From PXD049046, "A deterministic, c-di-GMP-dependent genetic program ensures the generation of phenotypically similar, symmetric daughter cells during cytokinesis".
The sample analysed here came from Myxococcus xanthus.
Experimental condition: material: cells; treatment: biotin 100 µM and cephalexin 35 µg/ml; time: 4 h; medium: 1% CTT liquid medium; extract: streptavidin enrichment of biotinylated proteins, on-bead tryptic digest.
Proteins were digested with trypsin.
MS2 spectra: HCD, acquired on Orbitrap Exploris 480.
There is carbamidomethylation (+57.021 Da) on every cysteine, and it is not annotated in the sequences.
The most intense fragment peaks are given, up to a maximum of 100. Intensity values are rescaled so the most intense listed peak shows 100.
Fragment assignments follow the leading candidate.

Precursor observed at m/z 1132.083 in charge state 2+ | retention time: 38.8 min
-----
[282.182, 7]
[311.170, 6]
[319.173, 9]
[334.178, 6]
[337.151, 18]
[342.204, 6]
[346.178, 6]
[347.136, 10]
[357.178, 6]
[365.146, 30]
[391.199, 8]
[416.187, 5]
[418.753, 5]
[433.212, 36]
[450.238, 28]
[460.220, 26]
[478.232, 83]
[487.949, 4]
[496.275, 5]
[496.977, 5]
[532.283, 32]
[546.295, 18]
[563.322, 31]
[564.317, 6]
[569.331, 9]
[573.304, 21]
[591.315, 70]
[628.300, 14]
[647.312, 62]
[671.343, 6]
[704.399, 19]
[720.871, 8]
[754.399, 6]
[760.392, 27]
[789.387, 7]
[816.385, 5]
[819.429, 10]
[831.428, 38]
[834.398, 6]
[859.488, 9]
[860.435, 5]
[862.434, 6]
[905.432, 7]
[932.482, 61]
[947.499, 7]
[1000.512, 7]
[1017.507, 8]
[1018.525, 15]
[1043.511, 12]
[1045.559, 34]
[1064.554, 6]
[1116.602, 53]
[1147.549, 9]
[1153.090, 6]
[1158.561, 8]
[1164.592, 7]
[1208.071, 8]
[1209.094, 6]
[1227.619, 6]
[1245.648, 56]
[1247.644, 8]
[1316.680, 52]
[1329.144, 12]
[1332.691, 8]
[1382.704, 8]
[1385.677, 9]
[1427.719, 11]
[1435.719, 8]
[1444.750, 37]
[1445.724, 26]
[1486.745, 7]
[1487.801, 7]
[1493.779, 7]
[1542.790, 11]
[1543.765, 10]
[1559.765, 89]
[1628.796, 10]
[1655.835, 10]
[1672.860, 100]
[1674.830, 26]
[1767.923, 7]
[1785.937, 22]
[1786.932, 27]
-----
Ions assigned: y3 = 319.173; y4 = 433.212; y5 = 532.283; y6 = 647.312; y7 = 760.392; y8 = 831.428; y9 = 932.482; y10 = 1045.559; y11 = 1116.602; y12 = 1245.648; y13 = 1316.680; y14 = 1444.750; y15 = 1559.765; y16 = 1672.860; y17 = 1785.937; b4 = 365.146; b5 = 478.232; b6 = 591.315; b7 = 704.399; b8 = 819.429; b9 = 947.499; b10 = 1018.525; b11 = 1147.549; y4-17 = 416.187; y12-18 = 1227.619; y14-17 = 1427.719; y16-17 = 1655.835; y17-18 = 1767.923; b4-18 = 347.136; b5-18 = 460.220; b6-18 = 573.304; b10-18 = 1000.512; b15-17 = 1486.745; a4 = 337.151; a5 = 450.238; a6 = 563.322; internal GYL = 334.178; internal IID = 342.204; internal IDQ = 357.178; internal GGYL = 391.199; y17+i = 1786.932
Match: SGGYLIIDQAEALTAIDVNSGR - 99%
PTMs: none | Chemical formula: C97H159N27O35 | Calculated mass: 2262.1492 Da | Matched intensity: 77% | Precursor neutral mass: 2262.151 Da | Stretches of unproven order: S1-Y4, S20-R22